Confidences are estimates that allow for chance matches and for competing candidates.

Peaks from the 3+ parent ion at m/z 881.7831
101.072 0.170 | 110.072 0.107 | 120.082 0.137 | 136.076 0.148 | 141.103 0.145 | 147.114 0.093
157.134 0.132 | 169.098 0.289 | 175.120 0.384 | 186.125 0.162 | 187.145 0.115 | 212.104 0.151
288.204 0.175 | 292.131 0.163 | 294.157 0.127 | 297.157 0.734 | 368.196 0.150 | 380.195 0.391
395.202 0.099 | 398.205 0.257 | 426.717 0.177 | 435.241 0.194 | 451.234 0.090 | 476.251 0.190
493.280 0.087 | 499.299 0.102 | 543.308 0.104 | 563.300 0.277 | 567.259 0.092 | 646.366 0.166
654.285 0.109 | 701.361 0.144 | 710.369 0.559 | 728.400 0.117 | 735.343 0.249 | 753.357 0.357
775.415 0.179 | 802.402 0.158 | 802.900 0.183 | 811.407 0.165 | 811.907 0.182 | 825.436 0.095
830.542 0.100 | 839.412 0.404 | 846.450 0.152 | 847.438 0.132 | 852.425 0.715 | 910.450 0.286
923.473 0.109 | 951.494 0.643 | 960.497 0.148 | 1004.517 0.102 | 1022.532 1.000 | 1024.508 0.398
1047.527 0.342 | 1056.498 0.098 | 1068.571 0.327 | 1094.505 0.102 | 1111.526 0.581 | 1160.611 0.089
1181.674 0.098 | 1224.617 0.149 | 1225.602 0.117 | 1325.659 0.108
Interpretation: GVHTGDSVVVAPAQTLSNAEFQM(+15.99)LR (very strong)
Modified residues: oxidation on M23; Intensity explained: 76%; Protein's organism: Homo sapiens; Measured neutral mass: 2642.327 Da; Residues the ladder does not order: G1-H3, G5-D6, P12-Q14, S17-N18
Peak identities:
* 1022.532 = b11
* 297.157 = internal PAQ
* 852.425 = b9
* 951.494 = b10
* 1111.526 = y9
* 710.369 = y5
* 839.412 = y6
* 175.120 = y1
* 753.357 = b8
* 1047.527 = y9-CH4SO
* 169.098 = internal AP
* 910.450 = y7
* 563.300 = y4
* 398.205 = internal PAQT
* 735.343 = b8-H2O
* 435.241 = y3
* 476.251 = b10^2+
* 802.900 = y14-NH3^2+
* 811.907 = y14^2+ M+1
* 775.415 = y6-CH4SO
* 426.717 = b9^2+
* 288.204 = y2
* 101.072 = imm Q
* 811.407 = y14^2+
* 802.402 = y14-H2O^2+
* 846.450 = y7-CH4SO
* 368.196 = internal APAQ
* 1224.617 = y10
* 960.497 = y8-CH4SO
* 141.103 = internal AP-CO
* 701.361 = b15-H2O^2+
* 120.082 = imm F
* 294.157 = b3
* 654.285 = b7
* 1325.659 = y11
* 110.072 = imm H
* 1094.505 = y9-NH3
* 499.299 = y4-CH4SO
* 1004.517 = b11-H2O
* 395.202 = b4
* 567.259 = b6
* 1160.611 = y10-CH4SO

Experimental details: Sampled organism(s): Homo sapiens. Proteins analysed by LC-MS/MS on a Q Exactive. The sample: method: Q Exactive, LC-MS/MS. Ion dissociation was performed by HCD.